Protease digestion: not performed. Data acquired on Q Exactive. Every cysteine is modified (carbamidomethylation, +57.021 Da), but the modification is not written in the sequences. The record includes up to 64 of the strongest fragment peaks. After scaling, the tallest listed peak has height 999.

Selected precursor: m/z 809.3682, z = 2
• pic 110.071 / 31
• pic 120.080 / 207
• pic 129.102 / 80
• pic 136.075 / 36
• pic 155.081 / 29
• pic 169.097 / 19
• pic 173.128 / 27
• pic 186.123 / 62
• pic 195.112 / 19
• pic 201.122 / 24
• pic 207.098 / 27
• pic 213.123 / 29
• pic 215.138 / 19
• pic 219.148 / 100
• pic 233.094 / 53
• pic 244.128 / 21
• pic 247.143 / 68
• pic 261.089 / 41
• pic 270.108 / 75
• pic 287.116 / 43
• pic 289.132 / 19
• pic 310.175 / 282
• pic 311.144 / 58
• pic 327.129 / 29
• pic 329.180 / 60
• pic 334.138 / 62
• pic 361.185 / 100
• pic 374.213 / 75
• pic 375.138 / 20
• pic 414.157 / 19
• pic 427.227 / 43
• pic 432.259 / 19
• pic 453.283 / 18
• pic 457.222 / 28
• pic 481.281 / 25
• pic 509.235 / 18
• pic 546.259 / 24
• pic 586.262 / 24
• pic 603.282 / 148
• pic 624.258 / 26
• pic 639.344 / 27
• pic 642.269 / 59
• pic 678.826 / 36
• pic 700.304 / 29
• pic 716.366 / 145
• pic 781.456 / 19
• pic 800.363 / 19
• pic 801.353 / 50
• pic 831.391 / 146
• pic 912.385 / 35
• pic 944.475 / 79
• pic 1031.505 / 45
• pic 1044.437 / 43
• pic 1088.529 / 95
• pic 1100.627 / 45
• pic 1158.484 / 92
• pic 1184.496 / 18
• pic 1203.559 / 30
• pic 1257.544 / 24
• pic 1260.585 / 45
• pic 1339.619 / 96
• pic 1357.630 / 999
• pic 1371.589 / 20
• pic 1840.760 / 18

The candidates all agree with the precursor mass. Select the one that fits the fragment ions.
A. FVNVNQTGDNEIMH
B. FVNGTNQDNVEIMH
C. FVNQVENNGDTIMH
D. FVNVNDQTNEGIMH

The peptide is FVNVNDQTNEGIMH (D).

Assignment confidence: near certain
Interpreted peaks: 110.071 imm H | 120.080 imm F | 219.148 a2+ | 247.143 b2+ | 287.116 y2+ | 361.185 b3+ | 427.227 int. VNVN | 457.222 y4+ | 586.262 y5+ | 700.304 y6+ | 800.363 parent-H2O++ | 801.353 y7+ | 912.385 y8-NH3+ | 1044.437 y9+ | 1158.484 y10+ | 1257.544 y11+ | 1371.589 y12+